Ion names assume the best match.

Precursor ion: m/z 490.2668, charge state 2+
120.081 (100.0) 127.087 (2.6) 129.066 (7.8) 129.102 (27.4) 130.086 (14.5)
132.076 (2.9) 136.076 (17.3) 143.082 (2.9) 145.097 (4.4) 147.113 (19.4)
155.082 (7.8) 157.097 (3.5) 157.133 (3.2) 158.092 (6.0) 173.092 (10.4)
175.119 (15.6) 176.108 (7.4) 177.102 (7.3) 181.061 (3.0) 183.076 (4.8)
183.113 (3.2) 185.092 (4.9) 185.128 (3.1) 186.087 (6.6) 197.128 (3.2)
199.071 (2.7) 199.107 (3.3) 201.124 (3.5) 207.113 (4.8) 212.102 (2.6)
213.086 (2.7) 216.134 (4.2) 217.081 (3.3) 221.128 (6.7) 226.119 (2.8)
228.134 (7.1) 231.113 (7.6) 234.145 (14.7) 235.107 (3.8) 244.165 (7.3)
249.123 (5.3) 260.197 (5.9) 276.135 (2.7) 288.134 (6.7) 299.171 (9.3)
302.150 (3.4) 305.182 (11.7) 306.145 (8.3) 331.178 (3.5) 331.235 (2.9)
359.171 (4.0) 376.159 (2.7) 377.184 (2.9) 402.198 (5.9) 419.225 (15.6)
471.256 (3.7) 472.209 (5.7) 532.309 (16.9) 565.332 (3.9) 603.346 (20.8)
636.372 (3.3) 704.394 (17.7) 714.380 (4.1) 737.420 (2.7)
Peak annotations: y1 +K = 147.113, y2 +S = 234.145, y3 +A = 305.182, y4 +N = 419.225, y5 +L = 532.309, y6 +A = 603.346, y7 +T = 704.394, b2 +AG = 129.066, b3 +F = 276.135, b4 +T = 377.184, y1-H2O = 129.102, y1-NH3 = 130.086, y2-H2O = 216.134, y4-NH3 = 402.198, b4-H2O = 359.171, int TA-CO = 145.097, int TA-H2O = 155.082, int AL-CO = 157.133, int NA-CO = 158.092, int TA = 173.092, int AL = 185.128, int NA = 186.087, int FT-CO = 221.128, int LN = 228.134, int FT-H2O = 231.113, int FT = 249.123, int GFT-H2O = 288.134, int ALN = 299.171, int GFT = 306.145, Imm-F = 120.081
Putative IDs:
* AGFTALNASK (prob. 0.99)
Chemical formula: C43H70N12O14
Cleavages seen: 8 of 9
From protein: Ubinuclein-1 (UBN1, Q9NPG3)
Neutral mass: 978.519 Da

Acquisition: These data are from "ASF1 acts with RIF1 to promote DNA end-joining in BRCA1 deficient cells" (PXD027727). Taxonomy: Homo sapiens. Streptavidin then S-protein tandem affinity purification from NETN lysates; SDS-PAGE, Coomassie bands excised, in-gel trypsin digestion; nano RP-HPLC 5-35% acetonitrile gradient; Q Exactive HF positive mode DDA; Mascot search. Enzymatic digestion was performed using trypsin. Instrument = Q Exactive HF; fragmentation = HCD.